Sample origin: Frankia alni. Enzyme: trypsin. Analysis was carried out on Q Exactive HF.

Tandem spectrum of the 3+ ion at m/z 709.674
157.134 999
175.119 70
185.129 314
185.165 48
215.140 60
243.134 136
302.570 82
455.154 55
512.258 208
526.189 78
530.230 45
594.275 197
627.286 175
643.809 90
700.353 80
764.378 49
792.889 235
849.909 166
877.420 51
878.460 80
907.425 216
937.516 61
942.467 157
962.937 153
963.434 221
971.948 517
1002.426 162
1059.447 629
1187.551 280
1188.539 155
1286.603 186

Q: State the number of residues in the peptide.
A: A total of 20 residues.

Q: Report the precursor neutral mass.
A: 2126.000 Da [(m/z − 1.00728) × 3].

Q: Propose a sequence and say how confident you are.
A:
1. AIEDNGGAIVKGPYDDAHER: 99%

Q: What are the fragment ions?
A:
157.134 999 a2+
175.119 70 y1+
185.129 314 b2+
185.165 48 ?
215.140 60 int IE-CO
243.134 136 int IE
302.570 82 ?
455.154 55 ?
512.258 208 y4+
526.189 78 ?
530.230 45 y9++
594.275 197 y10++
627.286 175 y5+
643.809 90 y11++
700.353 80 y12++
764.378 49 y14++
792.889 235 y15++
849.909 166 y16++
877.420 51 ?
878.460 80 ?
907.425 216 y17++
937.516 61 ?
942.467 157 ?
962.937 153 y18-H2O++
963.434 221 y18-NH3++
971.948 517 y18++
1002.426 162 y8+
1059.447 629 y9+
1187.551 280 y10+
1188.539 155 ?
1286.603 186 y11+

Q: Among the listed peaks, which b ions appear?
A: b2.

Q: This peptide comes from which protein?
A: VOC domain-containing protein (FRAAL4180, Q0RI50), residues 91 to 110.

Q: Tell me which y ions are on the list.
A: y1, y4, y5, y8, y9, y10, y11, y12, y14, y15, y16, y17 and y18.